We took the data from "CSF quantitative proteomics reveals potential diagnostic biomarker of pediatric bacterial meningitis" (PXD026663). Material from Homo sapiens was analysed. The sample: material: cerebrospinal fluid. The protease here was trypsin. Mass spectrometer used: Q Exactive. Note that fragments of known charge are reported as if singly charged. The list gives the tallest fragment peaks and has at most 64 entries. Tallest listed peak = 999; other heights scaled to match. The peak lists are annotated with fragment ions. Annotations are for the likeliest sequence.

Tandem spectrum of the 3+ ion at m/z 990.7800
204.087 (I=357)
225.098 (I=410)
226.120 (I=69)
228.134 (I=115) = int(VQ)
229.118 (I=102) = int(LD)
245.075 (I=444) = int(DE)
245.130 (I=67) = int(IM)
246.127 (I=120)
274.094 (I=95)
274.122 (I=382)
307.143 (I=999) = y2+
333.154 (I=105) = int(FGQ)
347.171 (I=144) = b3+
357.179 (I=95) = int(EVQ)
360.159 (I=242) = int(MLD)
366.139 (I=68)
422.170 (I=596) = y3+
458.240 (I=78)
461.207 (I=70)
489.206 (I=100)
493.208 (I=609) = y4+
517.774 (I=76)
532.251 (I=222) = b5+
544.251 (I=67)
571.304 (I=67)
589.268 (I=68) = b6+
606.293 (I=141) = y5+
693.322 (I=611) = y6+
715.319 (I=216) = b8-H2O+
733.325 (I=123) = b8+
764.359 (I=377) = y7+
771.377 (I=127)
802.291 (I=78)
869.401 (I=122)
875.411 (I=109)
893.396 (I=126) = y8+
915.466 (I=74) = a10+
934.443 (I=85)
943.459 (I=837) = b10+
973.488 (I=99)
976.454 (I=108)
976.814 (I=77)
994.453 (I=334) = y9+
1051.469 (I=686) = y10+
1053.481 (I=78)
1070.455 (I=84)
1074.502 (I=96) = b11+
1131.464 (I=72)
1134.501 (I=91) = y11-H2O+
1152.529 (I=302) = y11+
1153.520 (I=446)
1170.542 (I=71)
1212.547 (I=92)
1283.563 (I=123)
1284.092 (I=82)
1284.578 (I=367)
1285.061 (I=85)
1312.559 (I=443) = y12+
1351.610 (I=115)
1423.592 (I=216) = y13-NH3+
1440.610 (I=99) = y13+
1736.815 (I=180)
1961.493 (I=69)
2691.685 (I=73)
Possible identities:
1) (+57.02)-AAFGQGSGPIMLDEVQC(+57.02)TGTEASLADC(+57.02)K: medium